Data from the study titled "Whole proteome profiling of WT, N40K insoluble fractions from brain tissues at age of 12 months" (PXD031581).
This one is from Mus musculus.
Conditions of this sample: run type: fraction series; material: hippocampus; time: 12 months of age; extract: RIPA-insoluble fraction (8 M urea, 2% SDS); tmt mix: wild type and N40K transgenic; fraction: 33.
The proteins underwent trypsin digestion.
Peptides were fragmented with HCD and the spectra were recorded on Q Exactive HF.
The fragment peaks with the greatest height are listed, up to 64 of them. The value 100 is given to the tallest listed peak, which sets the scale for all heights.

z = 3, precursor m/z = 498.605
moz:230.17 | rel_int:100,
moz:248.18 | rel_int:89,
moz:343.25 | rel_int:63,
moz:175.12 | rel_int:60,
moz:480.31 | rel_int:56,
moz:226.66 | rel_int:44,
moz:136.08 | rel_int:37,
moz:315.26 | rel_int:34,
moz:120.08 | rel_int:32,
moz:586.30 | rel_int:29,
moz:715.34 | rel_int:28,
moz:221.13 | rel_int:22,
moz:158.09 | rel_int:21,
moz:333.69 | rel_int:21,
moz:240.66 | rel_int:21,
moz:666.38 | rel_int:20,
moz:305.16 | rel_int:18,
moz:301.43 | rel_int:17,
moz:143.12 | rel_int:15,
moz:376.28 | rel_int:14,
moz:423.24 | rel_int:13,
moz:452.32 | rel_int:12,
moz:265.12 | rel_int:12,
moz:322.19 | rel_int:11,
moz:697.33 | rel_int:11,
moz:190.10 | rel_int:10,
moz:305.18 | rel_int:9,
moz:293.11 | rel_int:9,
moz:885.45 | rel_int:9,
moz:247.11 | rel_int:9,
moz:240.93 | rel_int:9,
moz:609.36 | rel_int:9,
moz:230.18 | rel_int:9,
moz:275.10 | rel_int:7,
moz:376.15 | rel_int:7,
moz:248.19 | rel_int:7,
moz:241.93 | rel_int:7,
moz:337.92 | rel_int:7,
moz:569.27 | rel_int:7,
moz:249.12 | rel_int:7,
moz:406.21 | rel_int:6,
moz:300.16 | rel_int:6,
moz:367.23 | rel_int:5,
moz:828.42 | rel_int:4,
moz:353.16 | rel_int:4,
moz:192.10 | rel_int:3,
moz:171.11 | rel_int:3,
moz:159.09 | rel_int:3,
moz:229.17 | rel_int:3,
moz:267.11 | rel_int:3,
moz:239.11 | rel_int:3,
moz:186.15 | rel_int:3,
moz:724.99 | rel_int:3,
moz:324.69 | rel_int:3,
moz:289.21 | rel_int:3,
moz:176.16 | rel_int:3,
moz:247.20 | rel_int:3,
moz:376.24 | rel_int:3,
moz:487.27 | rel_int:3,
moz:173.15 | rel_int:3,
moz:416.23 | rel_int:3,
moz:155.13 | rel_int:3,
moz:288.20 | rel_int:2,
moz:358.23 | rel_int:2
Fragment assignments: 175.12: y1; 322.19: y2; 423.24: y3; 586.30: y4; 715.34: y5; 828.42: y6; 885.45: y7; 343.25: b1; 480.31: b2; 240.66: b2²⁺; 609.36: b3; 305.18: b3²⁺; 666.38: b4; 333.69: b4²⁺; 158.09: y1-NH3; 305.16: y2-NH3; 406.21: y3-NH3; 569.27: y4-NH3; 697.33: y5-H2O; 324.69: b4-H2O²⁺; 315.26: a1; 452.32: a2; 143.12: GI-CO internal; 171.11: GI internal; 221.13: TF-CO internal; 239.11: HE-CO internal; 247.11: YT-H2O internal; 249.12: TF internal; 265.12: YT internal; 267.11: HE internal; 275.10: EY-H2O internal; 293.11: EY internal; 300.16: EGI internal; 120.08: imm. F; 136.08: imm. Y; 230.17: whole tag
Proposed peptide: (tmt)-LHEGIEYTFR
Estimated probability: 99%
Other possibilities: nothing close
PTMs: a TMT 6/10/11-plex tag on the N-terminus; Calculated monoisotopic mass: 1492.7877 Da; Matched intensity: 73%; Backbone bonds with an ion: 9 of 9; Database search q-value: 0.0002; Protein: Titin (Ttn, A2ASS6); Protein positions: 21929-21938; Observed mass: 1492.793 Da; Order not shown by the fragments: none